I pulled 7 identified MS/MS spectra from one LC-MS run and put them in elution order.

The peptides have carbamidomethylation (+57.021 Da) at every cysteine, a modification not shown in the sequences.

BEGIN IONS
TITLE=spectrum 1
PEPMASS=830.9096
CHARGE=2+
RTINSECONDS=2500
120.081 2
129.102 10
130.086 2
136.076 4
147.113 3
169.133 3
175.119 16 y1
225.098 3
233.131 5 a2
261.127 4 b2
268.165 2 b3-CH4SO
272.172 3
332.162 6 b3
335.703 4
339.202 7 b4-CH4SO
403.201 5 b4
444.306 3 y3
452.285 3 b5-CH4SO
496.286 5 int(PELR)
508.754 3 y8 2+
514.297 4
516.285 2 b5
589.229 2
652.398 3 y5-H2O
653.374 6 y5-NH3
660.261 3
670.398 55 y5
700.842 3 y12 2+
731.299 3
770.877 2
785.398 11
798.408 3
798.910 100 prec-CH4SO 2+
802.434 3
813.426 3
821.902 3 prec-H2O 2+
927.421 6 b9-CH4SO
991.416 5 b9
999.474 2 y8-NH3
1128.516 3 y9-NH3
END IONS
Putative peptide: M[Oxidation]IAALECADPELRR
Chance of being right: 99%
Not ruled out: n/a

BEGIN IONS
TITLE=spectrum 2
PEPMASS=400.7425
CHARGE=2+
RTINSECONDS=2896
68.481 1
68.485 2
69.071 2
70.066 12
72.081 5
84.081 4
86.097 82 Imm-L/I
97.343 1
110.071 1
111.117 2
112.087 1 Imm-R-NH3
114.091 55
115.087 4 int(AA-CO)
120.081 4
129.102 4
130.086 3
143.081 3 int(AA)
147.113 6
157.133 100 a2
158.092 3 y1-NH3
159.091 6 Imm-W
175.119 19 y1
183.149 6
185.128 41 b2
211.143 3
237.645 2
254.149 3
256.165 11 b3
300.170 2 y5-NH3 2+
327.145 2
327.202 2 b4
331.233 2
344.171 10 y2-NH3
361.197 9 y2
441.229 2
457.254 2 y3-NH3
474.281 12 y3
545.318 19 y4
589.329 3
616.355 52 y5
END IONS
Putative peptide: ALAAIWR
Chance of being right: 99%
Not ruled out: n/a

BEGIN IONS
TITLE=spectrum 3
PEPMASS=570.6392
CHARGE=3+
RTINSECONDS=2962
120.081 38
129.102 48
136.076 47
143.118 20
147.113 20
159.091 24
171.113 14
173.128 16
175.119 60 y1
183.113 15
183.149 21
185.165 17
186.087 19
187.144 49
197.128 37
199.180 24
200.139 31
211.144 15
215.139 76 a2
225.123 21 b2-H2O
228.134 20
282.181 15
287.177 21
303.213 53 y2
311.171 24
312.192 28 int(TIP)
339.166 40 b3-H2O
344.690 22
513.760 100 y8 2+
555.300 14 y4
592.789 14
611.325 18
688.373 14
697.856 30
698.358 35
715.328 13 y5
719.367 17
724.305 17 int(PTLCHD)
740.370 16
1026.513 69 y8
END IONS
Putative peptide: ELNITIPTLCHDKR
Chance of being right: 90%
Not ruled out: n/a

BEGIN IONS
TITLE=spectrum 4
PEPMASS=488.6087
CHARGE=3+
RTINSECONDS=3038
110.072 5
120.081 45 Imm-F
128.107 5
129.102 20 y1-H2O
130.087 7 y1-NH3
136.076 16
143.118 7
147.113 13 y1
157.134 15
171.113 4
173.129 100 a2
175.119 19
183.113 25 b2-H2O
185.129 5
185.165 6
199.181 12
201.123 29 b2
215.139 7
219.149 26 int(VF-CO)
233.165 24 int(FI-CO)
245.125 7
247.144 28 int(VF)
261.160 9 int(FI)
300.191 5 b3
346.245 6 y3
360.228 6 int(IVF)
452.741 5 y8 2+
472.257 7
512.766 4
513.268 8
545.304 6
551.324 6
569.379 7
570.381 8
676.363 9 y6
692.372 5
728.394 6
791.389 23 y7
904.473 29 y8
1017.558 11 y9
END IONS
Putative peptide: SIVFIIDNTDAKK
Chance of being right: 99%
Not ruled out: n/a

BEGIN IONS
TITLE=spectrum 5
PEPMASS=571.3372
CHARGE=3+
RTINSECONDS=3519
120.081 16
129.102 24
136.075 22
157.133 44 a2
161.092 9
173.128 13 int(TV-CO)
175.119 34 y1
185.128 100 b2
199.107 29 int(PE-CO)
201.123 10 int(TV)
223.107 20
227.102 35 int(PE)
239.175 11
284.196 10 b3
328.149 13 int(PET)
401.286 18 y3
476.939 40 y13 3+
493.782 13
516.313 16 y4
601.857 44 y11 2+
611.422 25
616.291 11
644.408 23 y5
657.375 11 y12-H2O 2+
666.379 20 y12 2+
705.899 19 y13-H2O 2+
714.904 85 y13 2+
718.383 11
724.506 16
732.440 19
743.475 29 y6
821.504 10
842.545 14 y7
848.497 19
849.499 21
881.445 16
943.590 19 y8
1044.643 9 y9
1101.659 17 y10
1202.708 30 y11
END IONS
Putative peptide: LAVPETGTTVVKDLIR
Chance of being right: 99%
Not ruled out: n/a

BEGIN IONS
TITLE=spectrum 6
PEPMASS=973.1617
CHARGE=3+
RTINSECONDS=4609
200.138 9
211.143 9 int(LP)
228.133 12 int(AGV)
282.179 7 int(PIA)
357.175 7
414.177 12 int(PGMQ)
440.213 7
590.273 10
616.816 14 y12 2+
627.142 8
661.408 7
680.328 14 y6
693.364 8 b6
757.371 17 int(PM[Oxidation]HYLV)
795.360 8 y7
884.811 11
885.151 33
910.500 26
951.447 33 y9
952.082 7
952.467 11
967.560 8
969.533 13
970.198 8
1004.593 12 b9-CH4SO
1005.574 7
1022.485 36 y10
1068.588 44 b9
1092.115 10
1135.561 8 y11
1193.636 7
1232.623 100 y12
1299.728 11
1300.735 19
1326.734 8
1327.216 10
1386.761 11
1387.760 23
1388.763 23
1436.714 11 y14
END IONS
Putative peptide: VVLPM[Oxidation]HYLVPGMQGFPIAGVDEFTAGR
Chance of being right: 90%
Not ruled out: n/a

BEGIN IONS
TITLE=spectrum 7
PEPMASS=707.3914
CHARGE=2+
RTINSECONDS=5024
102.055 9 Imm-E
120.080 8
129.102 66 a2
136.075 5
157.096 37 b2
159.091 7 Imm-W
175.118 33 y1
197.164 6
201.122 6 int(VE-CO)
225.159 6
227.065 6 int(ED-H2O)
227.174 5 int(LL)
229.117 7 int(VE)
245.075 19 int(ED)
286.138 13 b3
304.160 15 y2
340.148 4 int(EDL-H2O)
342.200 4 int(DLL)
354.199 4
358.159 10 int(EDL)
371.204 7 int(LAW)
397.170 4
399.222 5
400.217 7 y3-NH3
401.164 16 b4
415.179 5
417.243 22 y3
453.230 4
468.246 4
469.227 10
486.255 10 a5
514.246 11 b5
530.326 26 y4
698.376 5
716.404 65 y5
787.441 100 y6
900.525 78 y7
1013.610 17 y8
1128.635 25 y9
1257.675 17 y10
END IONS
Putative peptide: GVEDLLAWILER
Chance of being right: 99%
Not ruled out: n/a

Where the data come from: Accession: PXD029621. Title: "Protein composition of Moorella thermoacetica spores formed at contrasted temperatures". Biological source: Moorella thermoacetica ATCC 39073. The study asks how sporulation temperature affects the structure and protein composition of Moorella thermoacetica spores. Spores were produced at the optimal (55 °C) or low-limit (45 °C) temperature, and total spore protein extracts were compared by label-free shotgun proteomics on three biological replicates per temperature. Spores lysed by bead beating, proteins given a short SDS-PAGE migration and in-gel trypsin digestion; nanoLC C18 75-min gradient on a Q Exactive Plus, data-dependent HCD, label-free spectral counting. Sample conditions: strain: ATCC 39073; material: spores; treatment: sporulation at 55 °C; medium: meat liver agar; extract: total spore protein extract. For digestion, trypsin was used. These are HCD spectra acquired on Exactive Plus.